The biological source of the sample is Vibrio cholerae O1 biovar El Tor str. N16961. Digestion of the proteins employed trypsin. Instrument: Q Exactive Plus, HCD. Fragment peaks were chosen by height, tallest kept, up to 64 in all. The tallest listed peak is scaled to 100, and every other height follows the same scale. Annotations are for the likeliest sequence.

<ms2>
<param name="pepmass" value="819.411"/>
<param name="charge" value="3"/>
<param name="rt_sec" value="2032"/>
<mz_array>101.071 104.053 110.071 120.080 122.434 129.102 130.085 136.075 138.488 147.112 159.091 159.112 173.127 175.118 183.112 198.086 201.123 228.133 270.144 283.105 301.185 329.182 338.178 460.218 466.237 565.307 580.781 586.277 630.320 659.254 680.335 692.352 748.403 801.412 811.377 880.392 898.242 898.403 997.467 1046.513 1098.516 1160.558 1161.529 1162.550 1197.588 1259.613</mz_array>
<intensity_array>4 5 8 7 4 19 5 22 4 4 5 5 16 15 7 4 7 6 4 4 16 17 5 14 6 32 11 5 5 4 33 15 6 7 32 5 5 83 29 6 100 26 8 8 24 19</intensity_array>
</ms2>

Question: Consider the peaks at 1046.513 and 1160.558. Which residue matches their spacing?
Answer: The distance between the peaks is 114.045, which fits the residue mass of asparagine (N), 114.043.

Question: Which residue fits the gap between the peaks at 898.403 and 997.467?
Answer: The observed gap, 99.064, agrees with the residue mass of valine (V), 99.068.

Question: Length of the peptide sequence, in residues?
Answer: Residues: 22.

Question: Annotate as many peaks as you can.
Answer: [(175.118, "y1"), (338.178, "y2"), (466.237, "y3"), (565.307, "y4"), (680.335, "y5"), (811.377, "y6"), (898.403, "y7"), (997.467, "y8"), (1098.516, "y9"), (1197.588, "y10"), (329.182, "b4"), (460.218, "b5"), (1046.513, "b10"), (1160.558, "b11"), (580.781, "b11^2+"), (1259.613, "b12"), (630.320, "b12^2+"), (880.392, "y7-H2O"), (198.086, "b3-H2O"), (301.185, "a4"), (173.127, "int(VT-CO)"), (183.112, "int(VT-H2O)"), (201.123, "int(VT)"), (228.133, "int(VQ)"), (101.071, "imm(Q)"), (104.053, "imm(M)"), (136.075, "imm(Y)")]

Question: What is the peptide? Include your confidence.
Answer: ASGLMLTKDENVVTVSMDVQYR
Estimated confidence: 0.99
Alternative assignments: nothing close